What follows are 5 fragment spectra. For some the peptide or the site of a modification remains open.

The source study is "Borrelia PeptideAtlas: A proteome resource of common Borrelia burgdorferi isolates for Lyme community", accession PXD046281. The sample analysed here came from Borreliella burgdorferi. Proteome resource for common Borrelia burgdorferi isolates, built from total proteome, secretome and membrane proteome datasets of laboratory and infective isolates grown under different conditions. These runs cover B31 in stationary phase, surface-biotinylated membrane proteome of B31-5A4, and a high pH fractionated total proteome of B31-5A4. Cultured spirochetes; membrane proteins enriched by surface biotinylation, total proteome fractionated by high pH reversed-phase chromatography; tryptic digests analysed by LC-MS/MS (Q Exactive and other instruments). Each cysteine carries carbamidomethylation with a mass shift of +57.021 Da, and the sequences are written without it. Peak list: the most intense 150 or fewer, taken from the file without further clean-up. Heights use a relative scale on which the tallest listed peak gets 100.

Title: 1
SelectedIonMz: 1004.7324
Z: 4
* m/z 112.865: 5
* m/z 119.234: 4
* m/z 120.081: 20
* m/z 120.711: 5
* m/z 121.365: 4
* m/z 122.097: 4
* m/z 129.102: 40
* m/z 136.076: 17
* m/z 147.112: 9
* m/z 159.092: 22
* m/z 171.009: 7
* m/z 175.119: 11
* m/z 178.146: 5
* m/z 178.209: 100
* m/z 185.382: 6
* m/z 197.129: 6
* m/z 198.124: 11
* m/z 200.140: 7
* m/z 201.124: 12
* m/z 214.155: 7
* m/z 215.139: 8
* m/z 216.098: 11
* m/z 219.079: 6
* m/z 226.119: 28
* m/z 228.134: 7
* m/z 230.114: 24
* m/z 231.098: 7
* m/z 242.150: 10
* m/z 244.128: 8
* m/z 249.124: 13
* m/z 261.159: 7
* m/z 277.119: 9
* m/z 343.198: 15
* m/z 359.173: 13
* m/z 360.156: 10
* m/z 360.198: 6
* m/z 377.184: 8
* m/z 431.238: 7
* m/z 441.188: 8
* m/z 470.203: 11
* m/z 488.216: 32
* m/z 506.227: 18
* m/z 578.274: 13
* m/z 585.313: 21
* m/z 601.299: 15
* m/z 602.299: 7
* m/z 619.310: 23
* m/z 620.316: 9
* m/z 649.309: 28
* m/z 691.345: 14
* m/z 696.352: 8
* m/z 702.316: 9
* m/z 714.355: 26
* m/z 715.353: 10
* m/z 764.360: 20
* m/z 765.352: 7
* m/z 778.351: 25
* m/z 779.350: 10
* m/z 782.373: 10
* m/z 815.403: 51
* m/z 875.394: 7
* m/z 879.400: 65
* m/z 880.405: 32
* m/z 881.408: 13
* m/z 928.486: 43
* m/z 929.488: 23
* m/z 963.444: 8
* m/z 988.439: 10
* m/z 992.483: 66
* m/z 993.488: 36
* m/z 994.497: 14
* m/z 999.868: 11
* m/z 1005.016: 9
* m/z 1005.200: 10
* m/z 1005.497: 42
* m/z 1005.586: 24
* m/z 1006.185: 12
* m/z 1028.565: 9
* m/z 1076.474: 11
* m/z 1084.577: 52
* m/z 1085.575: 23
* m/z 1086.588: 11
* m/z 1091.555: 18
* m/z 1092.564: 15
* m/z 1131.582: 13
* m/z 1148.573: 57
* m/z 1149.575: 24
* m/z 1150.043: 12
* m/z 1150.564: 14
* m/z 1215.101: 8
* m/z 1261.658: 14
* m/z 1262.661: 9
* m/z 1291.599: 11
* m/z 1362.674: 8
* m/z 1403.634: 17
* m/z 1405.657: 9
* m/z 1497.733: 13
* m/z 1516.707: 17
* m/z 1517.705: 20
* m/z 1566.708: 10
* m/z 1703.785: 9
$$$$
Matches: unidentified
Observed mass: 4014.900 Da

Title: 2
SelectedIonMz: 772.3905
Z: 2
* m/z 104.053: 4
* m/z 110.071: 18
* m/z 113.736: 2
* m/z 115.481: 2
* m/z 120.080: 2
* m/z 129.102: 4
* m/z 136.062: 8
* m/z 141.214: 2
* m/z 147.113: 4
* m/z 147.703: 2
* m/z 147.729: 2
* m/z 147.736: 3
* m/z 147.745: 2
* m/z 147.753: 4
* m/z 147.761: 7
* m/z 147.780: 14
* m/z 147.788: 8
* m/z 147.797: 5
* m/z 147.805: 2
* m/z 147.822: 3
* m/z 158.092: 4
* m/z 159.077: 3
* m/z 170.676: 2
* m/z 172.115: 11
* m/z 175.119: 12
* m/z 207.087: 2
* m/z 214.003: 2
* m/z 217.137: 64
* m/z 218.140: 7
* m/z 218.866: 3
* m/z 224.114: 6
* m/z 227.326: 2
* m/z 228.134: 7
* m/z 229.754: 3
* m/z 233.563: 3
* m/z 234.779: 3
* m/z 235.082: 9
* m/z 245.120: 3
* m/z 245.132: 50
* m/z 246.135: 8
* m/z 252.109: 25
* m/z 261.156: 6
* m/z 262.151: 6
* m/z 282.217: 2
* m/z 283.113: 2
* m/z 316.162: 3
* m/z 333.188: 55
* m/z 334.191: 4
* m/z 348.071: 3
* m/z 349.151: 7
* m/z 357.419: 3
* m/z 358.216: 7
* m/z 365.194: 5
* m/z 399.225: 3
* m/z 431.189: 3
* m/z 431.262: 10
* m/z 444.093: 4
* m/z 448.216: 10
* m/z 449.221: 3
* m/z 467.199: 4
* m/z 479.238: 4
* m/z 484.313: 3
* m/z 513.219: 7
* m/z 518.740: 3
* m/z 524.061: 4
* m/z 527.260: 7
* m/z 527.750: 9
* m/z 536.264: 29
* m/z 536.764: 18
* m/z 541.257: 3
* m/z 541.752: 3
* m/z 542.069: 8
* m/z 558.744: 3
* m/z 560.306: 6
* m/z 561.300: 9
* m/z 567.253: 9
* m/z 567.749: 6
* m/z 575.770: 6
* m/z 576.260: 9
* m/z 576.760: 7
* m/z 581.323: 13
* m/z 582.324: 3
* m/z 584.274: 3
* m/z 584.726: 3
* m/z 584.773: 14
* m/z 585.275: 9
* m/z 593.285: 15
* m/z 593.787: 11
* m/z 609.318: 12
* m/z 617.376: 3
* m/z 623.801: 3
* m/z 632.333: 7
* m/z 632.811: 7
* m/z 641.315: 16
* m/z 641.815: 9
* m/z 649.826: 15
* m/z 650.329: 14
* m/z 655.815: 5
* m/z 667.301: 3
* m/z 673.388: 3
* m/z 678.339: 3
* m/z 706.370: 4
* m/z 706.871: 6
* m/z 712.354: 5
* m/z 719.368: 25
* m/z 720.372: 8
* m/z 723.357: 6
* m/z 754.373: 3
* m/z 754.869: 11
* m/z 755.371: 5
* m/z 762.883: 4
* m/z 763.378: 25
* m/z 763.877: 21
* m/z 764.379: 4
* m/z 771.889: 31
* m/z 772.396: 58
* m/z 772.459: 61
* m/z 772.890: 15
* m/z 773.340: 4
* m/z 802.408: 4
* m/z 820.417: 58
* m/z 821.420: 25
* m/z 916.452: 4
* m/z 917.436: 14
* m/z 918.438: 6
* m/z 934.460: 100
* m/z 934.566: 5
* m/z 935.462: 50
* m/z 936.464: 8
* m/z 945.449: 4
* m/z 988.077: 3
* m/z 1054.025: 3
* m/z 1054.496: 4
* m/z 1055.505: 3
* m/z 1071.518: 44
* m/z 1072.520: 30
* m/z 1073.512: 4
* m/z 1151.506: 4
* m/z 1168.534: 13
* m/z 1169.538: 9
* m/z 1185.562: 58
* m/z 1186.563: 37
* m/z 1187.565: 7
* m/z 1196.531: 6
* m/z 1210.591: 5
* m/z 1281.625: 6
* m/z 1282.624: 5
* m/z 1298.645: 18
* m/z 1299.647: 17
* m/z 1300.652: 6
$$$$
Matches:
#1 MIINHNTSAIN[Deamidated]ASR at M+1 (prob. 99%)
Modified residues: deamidation on N11
Bond coverage: 13 of 13
Observed mass: 1542.766 Da (M+1 peak)
Fragment annotation: 934.460 [y(9)]; 217.137 [a(2)]; 820.417 [y(8)]; 772.396 [parent++ isotope]; 1185.562 [y(11)]; 333.188 [y(3)]; 935.462 [y(9) isotope]; 245.132 [b(2)]; 1071.518 [y(10)]; 1186.563 [y(11) isotope]; 771.889 [parent++]; 1072.520 [y(10) isotope]; 536.264 [y(10)++]; 821.420 [y(8) isotope]; 252.109 [internal-NH]; 719.368 [y(7)]; 763.378 [parent-NH3++]; 763.877 [parent-NH3++ isotope]; 1298.645 [y(12)]; 110.071 [imm. H]; 536.764 [y(10)++ isotope]; 1299.647 [y(12) isotope]; 641.315 [b(12)++]; 772.890 [parent++ 2nd isotope]; 593.285 [y(11)++]; 649.826 [y(12)++]; 917.436 [y(9)-NH3]; 650.329 [y(12)++ isotope]; 584.773 [y(11)-NH3++]; 581.323 [a(5)]; 1168.534 [y(11)-NH3]; 175.119 [y(1)]; 609.318 [b(5)]; 593.787 [y(11)++ isotope]; 448.216 [y(4)]; 641.815 [b(12)++ isotope]; 561.300 [y(5)]; 1169.538 [y(11)-NH3 isotope]; 585.275 [y(11)-NH3++ isotope]; 527.750 [y(10)-NH3++]; 720.372 [y(7) isotope]; 936.464 [y(9) 2nd isotope]; 246.135 [b(2) isotope]; 218.140 [a(2) isotope]; 632.333 [y(6)]; 1187.565 [y(11) 2nd isotope]; 527.260 [y(10)-H2O++]; 358.216 [b(3)]; 228.134 [internal-IN]; 723.357 [b(6)]; 262.151 [y(2)]; 1300.652 [y(12) 2nd isotope]; 224.114 [internal-NH-CO]; 706.871 [y(13)++ isotope]; 1281.625 [b(12)]; 918.438 [y(9)-NH3 isotope]; 365.194 [internal-INH]; 1282.624 [b(12) isotope]; 1210.591 [b(11)]; 706.370 [y(13)++]; 1073.512 [y(10) 2nd isotope]; 916.452 [y(9)-H2O]; 762.883 [parent-H2O++]; 479.238 [internal-INHN]; 1054.496 [y(10)-NH3]; 158.092 [y(1)-NH3]; 334.191 [y(3) isotope]; 467.199 [internal-NHNT]; 764.379 [parent-NH3++ 2nd isotope]; 802.408 [y(8)-H2O]; 104.053 [imm. M]; 449.221 [y(4) isotope]; 316.162 [y(3)-NH3]; 584.274 [y(11)-H2O++]; 159.077 [internal-SA]; 582.324 [a(5) isotope]; 1055.505 [y(10)-NH3 isotope]; 431.189 [y(4)-NH3]

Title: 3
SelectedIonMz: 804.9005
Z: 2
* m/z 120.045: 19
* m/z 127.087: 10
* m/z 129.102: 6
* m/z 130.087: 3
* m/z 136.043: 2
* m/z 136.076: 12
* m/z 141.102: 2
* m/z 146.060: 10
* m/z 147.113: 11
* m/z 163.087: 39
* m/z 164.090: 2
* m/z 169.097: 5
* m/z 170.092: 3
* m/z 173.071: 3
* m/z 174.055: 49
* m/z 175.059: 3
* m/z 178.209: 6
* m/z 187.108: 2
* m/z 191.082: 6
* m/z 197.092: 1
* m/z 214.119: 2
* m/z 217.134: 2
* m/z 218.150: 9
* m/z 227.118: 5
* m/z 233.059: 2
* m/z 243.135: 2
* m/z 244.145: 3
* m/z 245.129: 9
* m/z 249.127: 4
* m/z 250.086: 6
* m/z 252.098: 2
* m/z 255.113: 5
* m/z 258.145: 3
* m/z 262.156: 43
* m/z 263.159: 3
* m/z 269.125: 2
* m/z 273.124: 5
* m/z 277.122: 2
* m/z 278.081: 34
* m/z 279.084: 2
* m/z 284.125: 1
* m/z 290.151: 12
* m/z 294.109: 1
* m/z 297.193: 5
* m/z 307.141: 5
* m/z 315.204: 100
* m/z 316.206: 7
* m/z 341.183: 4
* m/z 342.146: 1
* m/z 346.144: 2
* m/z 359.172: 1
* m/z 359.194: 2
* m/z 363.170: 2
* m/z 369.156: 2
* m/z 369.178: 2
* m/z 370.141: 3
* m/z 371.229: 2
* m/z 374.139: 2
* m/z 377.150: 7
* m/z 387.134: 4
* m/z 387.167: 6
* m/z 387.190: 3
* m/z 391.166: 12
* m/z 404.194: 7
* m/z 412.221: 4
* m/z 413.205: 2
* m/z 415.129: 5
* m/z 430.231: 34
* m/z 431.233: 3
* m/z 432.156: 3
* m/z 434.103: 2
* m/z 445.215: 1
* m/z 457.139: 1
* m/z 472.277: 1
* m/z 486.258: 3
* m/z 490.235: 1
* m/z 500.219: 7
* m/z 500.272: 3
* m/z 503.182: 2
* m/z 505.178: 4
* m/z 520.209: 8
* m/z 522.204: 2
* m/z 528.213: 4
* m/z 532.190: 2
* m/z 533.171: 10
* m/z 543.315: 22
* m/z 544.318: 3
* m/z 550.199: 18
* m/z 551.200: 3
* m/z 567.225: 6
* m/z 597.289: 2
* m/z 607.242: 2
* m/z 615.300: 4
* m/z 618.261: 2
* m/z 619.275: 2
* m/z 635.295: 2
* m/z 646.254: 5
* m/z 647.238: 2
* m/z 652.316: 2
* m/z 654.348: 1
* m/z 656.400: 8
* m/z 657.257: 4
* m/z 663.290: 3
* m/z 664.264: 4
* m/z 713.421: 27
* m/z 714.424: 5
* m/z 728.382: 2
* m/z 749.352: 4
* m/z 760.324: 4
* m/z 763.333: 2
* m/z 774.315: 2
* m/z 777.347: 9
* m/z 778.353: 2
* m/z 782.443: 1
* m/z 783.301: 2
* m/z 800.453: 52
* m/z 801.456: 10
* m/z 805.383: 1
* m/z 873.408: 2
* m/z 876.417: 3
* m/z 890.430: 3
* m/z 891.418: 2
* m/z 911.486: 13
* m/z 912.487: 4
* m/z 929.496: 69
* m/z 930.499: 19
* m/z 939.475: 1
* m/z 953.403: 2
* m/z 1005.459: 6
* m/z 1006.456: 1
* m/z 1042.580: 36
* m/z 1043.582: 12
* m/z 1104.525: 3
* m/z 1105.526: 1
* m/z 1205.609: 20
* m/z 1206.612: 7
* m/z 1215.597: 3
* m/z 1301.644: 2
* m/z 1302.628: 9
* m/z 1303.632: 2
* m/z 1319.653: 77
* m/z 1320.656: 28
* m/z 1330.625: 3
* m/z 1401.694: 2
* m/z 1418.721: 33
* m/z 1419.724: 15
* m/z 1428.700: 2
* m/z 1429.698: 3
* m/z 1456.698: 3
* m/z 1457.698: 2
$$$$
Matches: no peptide assigned
Observed mass: 1607.786 Da

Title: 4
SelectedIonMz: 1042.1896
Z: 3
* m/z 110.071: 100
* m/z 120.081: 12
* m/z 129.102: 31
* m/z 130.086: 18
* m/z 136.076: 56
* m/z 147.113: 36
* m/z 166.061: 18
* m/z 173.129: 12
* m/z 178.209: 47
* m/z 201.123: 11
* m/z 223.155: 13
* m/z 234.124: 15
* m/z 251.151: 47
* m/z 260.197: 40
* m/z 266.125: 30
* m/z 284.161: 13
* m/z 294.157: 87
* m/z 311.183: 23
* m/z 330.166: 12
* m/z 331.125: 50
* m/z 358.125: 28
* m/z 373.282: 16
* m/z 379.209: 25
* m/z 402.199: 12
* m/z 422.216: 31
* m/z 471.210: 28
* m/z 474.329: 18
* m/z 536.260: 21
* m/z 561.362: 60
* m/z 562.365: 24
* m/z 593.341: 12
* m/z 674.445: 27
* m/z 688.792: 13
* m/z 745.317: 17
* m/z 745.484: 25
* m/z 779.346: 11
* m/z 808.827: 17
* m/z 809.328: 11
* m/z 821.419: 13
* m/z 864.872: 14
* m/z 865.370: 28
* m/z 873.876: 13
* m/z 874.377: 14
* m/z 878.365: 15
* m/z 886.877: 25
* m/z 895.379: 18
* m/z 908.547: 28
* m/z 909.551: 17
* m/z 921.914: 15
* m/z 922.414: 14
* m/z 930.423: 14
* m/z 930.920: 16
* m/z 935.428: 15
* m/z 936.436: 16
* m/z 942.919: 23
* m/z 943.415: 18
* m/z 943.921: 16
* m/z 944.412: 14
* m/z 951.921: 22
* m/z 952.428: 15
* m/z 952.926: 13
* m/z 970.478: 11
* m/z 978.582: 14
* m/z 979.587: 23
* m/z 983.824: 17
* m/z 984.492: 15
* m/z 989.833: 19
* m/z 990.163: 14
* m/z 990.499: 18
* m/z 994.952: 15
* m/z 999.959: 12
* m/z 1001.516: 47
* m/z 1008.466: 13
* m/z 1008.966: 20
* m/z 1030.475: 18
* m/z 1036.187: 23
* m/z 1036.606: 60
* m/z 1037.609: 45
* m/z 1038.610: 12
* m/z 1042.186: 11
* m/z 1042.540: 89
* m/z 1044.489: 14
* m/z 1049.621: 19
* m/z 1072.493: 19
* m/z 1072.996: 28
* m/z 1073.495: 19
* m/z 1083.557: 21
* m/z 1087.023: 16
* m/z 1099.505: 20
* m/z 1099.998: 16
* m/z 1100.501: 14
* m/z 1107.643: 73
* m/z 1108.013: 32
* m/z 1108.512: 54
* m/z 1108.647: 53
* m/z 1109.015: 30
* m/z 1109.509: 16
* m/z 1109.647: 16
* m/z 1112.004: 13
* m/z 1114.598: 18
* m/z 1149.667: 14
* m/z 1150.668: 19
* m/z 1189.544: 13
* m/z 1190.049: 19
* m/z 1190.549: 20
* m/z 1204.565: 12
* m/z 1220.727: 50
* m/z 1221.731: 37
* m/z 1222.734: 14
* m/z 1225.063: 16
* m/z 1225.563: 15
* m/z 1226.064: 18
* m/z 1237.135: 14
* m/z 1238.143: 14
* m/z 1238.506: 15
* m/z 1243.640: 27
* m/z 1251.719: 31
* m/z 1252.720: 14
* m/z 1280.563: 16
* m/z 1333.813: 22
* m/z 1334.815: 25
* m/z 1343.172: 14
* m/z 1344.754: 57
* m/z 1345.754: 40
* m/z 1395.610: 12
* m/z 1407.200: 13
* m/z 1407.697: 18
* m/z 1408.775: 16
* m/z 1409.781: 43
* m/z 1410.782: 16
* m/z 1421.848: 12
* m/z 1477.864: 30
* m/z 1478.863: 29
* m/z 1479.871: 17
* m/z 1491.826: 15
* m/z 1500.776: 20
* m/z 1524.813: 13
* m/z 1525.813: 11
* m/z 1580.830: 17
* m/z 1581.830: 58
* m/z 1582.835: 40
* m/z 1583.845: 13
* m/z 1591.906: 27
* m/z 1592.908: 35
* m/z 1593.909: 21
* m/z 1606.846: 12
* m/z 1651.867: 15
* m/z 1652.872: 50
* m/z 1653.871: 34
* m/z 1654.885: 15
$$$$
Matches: not identified
Observed mass: 3123.547 Da

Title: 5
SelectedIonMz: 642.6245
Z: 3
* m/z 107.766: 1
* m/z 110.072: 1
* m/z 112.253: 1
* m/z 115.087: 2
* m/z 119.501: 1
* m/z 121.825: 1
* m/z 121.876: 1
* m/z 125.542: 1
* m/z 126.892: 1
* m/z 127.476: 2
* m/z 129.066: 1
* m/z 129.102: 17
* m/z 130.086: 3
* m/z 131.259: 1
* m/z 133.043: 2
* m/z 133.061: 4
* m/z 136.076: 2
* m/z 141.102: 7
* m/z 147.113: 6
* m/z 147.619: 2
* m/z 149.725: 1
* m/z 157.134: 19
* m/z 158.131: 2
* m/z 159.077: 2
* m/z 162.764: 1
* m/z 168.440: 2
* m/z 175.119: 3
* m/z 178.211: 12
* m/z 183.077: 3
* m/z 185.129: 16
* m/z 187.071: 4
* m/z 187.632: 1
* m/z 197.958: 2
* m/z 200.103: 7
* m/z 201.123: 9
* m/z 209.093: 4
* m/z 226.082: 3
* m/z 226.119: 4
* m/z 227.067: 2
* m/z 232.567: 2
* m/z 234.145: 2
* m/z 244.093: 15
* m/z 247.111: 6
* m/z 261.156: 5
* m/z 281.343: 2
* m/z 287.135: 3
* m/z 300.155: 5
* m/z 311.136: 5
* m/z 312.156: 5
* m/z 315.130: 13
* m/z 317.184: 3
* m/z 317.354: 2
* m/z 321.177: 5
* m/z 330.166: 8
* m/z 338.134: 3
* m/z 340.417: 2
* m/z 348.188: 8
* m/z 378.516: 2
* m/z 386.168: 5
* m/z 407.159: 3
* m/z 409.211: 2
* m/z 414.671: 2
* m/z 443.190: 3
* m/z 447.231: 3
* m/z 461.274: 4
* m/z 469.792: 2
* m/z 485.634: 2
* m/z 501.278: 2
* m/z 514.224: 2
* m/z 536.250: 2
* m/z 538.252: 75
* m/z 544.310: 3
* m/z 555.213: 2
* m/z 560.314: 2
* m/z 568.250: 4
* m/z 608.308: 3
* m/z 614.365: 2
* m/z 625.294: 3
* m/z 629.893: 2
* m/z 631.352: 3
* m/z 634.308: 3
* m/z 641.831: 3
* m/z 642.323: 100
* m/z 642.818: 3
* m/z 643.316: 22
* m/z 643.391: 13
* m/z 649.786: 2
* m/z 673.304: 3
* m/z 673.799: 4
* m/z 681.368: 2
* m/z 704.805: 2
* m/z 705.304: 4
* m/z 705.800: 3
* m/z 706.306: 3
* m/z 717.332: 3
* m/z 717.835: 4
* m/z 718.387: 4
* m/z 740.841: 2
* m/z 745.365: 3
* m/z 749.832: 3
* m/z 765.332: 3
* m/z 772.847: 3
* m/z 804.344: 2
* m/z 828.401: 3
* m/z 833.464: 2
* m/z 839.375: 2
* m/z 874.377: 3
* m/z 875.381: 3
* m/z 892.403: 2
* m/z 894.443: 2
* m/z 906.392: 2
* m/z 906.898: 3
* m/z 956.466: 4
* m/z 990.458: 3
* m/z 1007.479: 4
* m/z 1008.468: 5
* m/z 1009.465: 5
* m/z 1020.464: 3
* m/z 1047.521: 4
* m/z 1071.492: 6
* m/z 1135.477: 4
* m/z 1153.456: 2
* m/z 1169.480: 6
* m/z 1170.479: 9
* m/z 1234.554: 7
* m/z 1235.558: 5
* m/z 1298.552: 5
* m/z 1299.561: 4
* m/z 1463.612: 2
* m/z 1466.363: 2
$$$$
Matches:
#1 IADQAQYN[Deamidated]QM[Oxidation]HM[Oxidation]LSNK at M+1 (prob. 95%)
Modified residues: deamidation on N8, oxidation on M10 and oxidation on M12
Bond coverage: 13 of 15
Observed mass: 1924.852 Da (M+1 peak)
Fragment annotation: 157.134 [a(2)]; 129.102 [y(1)-H2O]; 185.129 [b(2)]; 315.130 [internal-ADQ]; 348.188 [y(3)]; 1234.554 [y(10)-CH4SO]; 147.113 [y(1)]; 1071.492 [y(9)-CH4SO]; 261.156 [y(2)]; 1235.558 [y(10)-CH4SO isotope]; 386.168 [internal-ADQA]; 300.155 [b(3)]; 1298.552 [y(10)]; 956.466 [y(8)-CH4SO]; 568.250 [y(9)++]; 461.274 [y(4)]; 705.304 [y(11)-H2O++ isotope]; 1299.561 [y(10) isotope]; 130.086 [y(1)-NH3]; 608.308 [y(5)]; 828.401 [y(7)-CH4SO]; 745.365 [y(6)]; 906.898 [y(15)++ isotope]; 544.310 [y(5)-CH4SO]; 706.306 [y(11)-H2O++ 3rd isotope]; 443.190 [internal-DQAQ]; 407.159 [internal-QYN[Deamidated]]; 705.800 [y(11)-H2O++ 2nd isotope]; 1020.464 [y(8)]; 875.381 [y(7)-NH3]; 649.786 [y(10)++]; 136.076 [imm. Y]; 906.392 [y(15)++]; 892.403 [y(7)]; 536.250 [y(9)-CH4SO++]; 804.344 [y(13)-H2O++]; 681.368 [y(6)-CH4SO]; 704.805 [y(11)-H2O++]; 110.072 [imm. H]